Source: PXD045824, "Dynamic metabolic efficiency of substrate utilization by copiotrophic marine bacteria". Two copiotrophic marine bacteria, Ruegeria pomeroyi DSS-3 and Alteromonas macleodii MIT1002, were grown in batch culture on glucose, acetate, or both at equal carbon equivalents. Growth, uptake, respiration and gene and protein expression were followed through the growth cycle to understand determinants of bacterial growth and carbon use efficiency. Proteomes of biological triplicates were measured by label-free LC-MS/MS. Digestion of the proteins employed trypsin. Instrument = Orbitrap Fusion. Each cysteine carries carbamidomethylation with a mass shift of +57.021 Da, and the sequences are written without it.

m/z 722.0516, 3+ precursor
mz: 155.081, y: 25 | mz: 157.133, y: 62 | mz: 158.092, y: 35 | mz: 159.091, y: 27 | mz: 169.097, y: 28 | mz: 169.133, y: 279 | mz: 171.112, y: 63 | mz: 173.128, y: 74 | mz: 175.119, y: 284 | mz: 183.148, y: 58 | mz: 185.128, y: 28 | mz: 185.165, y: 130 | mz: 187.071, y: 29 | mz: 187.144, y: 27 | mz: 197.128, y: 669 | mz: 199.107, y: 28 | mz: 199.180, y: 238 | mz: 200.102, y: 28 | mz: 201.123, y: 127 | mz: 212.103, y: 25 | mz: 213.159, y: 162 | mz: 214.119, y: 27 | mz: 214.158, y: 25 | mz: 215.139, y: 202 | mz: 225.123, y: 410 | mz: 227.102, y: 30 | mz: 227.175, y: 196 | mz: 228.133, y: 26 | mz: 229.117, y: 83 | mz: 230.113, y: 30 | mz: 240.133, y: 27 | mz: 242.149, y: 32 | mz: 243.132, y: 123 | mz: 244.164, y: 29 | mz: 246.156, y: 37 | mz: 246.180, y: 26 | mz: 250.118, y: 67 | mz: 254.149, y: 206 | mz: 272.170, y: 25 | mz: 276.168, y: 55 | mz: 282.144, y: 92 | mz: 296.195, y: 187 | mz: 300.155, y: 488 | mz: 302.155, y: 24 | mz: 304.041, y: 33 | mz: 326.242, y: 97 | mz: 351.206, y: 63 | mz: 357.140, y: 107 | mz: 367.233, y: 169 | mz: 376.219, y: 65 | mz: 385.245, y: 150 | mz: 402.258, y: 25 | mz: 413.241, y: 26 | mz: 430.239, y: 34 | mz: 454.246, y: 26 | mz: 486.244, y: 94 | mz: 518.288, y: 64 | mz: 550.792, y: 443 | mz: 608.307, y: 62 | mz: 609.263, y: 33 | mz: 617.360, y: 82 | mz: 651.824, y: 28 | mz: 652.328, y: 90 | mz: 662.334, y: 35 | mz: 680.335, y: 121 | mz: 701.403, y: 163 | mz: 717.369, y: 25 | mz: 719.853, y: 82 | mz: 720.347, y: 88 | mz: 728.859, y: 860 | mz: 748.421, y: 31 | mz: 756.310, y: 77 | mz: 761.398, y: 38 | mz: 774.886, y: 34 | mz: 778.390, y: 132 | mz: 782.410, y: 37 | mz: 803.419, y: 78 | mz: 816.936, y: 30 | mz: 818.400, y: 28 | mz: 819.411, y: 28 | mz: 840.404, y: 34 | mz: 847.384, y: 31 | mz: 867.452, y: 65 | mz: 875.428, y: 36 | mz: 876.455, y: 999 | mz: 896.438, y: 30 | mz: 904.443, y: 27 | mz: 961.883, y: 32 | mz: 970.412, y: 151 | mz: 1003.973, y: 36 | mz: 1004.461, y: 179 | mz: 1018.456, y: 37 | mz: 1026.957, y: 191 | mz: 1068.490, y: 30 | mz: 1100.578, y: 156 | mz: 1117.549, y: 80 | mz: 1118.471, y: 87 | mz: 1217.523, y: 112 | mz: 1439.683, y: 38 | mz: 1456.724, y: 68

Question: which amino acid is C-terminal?
Arginine (R).

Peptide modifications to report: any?
No, none to report.

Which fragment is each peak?
y1 +R 175.119, y3 +AR 402.258, y6 +VAE 701.403, y6(2+) 351.206, y11 1100.578, y11(2+) 550.792, y12(2+) +D 608.307, y13(2+) +S 651.824, y14(2+) +G 680.335, y15 +P 1456.724, y15(2+) 728.859, y16(2+) +V 778.390, y18(2+) +PV 876.455, b2 +EL 243.132, b3 +G 300.155, b4 +I 413.241, y1-NH3 158.092, y15-NH3 1439.683, y15-H2O(2+) 719.853, y15-NH3(2+) 720.347, y17-NH3(2+) 819.411, y18-H2O(2+) 867.452, b2-H2O 225.123, b3-H2O 282.144, a2 215.139, a4 385.245, int. PG 155.081, int. PV-CO 169.133, int. LG 171.112, int. AD 187.071, int. PV 197.128, int. GGV 214.119, int. GVA 228.133, int. VPG 254.149, int. PVV 296.195, int. PGSD 357.140, int. GIPV 367.233

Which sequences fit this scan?
1. ELGIPVVPGSDGGVADVAEARR (99%)

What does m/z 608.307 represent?
m/z: 608.307 | Ion: y12(2+) | Description: the last 12 residues (DGGVADVAEARR), charge 2+

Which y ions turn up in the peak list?
y1, y3, y6, y11, y12, y13, y14, y15, y16 and y18.

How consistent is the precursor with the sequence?
Calculated m/z 722.0501 implies an error of +2.1 ppm.

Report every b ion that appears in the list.
b2, b3 and b4.